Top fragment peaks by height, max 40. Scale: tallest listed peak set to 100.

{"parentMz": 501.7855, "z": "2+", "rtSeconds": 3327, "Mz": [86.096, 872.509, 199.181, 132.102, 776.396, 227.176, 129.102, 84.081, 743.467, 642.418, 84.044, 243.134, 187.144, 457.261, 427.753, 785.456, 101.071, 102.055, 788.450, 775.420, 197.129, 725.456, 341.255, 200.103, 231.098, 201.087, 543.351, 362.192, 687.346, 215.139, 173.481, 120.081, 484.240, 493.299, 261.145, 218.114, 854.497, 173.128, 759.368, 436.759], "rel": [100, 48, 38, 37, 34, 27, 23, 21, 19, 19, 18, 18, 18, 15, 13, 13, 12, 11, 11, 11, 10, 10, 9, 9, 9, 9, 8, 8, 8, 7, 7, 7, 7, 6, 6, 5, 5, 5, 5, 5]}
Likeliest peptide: LLFKDPAQA (90%)
Calculated mass: 1001.5546 Da | Mass error: +1.9 ppm | Backbone bonds with an ion: 3 of 8 | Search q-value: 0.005 | Protein match: Ras-associating and dilute domain-containing protein (RADIL, Q96JH8) | Location: 353-361 | Order not fixed by the main ion series: F3-A7
Peaks accounted for: 218.114 (y2 +QA); 776.396 (y7); 227.176 (b2 +LL); 785.456 (b7); 457.261 (b8++ +Q); 200.103 (y2-H2O); 201.087 (y2-NH3); 759.368 (y7-NH3); 199.181 (a2); 84.044 (immonium Q-NH3); 84.081 (immonium K-NH3); 86.096 (immonium L/I); 101.071 (immonium Q); 120.081 (immonium F)
Looks chimeric with: KLVTTVTEI, 2+, precursor 502.31. Ions: 132.102 (y1); 261.145 (y2); 341.255 (b3); 362.192 (y3); 543.351 (b5); 642.418 (b6); 743.467 (b7); 872.509 (b8)

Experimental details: Source organism: Homo sapiens. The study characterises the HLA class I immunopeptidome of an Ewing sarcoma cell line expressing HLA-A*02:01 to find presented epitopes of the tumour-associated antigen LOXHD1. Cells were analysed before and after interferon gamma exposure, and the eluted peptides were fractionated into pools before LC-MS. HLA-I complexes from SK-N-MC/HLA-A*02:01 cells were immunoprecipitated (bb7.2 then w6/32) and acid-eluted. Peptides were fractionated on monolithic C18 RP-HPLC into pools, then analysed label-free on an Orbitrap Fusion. These are peptides measured without any protease digest. Instrument: Orbitrap Fusion (fragmentation by HCD).